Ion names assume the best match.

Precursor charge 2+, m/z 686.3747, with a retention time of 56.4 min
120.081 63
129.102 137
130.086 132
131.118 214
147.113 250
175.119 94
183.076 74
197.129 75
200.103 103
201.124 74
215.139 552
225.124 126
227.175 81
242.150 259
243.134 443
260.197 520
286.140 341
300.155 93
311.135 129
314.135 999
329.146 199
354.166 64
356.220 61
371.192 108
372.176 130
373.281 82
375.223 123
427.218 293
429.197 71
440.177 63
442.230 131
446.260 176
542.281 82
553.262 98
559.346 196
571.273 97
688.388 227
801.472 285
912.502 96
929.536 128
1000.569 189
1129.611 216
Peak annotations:
- 129.102: y1-18
- 130.086: y1-17
- 147.113: y1
- 200.103: internal AQ
- 215.139: a2
- 225.124: b2-18
- 242.150: internal QL
- 243.134: b2
- 260.197: y2
- 300.155: internal LAD
- 311.135: internal EAQ-18
- 329.146: internal EAQ
- 354.166: b3-18
- 356.220: internal LEL
- 371.192: internal QLE
- 372.176: b3
- 375.223: y3
- 429.197: internal ELAD
- 442.230: internal EAQL
- 446.260: y4
- 553.262: b5-18
- 559.346: y5
- 571.273: b5
- 688.388: y6
- 801.472: y7
- 912.502: y8-17
- 929.536: y8
- 1000.569: y9
- 1129.611: y10
Likeliest peptide: LQ(+0.98)EAQLELADIK (prob. 0.80); else LQEAQLELADIK isolated at M+1 (prob. 0.20)
Protein: Protein phosphatase 1 regulatory subunit 12B (PPP1R12B, O60237)
Residues: 900-911
Measured neutral mass: 1370.735 Da

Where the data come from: Source species: Homo sapiens. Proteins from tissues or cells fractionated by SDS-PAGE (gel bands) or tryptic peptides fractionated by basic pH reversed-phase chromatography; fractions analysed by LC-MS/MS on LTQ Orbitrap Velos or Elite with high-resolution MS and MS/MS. Recorded for this sample: clinical group: histologically normal; time: adult; material: heart; extract: basic reversed-phase peptide fractionation; method: basic reversed-phase fractionation, LTQ Orbitrap Elite; fraction: 14. Protease used: trypsin. Acquired with HCD fragmentation.